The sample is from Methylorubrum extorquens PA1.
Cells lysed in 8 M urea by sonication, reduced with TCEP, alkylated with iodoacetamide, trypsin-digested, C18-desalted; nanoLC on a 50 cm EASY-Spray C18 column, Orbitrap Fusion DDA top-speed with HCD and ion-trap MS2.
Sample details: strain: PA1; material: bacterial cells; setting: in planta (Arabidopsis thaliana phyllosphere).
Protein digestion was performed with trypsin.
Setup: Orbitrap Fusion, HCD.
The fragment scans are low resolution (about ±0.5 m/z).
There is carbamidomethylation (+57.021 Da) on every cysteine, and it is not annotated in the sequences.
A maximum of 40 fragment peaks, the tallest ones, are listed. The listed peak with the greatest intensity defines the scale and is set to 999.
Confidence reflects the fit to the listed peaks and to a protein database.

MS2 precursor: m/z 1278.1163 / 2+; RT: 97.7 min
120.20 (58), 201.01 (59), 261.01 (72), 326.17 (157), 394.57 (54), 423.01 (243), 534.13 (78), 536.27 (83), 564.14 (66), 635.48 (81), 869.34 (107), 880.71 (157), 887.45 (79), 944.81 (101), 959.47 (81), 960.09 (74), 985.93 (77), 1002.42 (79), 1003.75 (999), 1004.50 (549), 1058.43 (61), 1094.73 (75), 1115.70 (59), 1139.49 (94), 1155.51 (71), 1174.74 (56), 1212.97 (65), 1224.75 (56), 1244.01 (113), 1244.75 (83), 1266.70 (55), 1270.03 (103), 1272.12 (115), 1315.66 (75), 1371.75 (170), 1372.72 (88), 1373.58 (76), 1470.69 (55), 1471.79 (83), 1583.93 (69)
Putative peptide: ASDFEPPLDIVGPQAMRPWASAEA (uncertain, 60%); or something unlisted (uncertain, 40%)
Peak annotations:
- immonium F, 120.20
- y2-H2O, 201.01
- y8-H2O, 869.34
- y8, 887.45
- y19 2+, 1003.75
- precursor-NH3 2+, 1270.03
- y13, 1371.75
- y13 isotope, 1372.72
- y14, 1470.69
- y15, 1583.93